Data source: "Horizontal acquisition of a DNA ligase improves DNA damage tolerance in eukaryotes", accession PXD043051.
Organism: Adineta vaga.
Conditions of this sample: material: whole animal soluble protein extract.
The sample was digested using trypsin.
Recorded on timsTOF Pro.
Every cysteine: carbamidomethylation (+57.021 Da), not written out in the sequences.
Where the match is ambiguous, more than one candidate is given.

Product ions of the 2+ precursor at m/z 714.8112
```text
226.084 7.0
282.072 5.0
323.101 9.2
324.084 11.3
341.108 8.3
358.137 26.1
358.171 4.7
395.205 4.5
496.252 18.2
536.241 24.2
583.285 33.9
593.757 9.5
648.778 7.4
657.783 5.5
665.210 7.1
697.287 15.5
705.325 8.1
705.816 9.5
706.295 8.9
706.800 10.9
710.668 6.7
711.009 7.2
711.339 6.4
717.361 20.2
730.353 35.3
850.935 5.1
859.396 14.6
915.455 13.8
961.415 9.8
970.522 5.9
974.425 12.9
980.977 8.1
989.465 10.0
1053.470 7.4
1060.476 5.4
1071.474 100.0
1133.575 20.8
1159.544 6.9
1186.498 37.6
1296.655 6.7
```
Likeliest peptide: NQDPDEFSTYGR
Probability correct: 99%
Molecular formula: C60H85N17O24; Matched intensity: 65%; Bonds covered: 9 of 11
Peaks accounted for: 226.08 = b2-NH3, 341.11 = b3-NH3, 358.14 = b3, 395.21 = y3, 496.25 = y4, 536.24 = y9++, 583.29 = y5, 593.76 = y10++, 648.78 = y11-H2O++, 657.78 = y11++, 706.30 = prec-NH3++, 706.80 = prec-NH3++ isotope, 730.35 = y6, 859.40 = y7, 974.43 = y8, 1053.47 = y9-H2O, 1071.47 = y9, 1186.50 = y10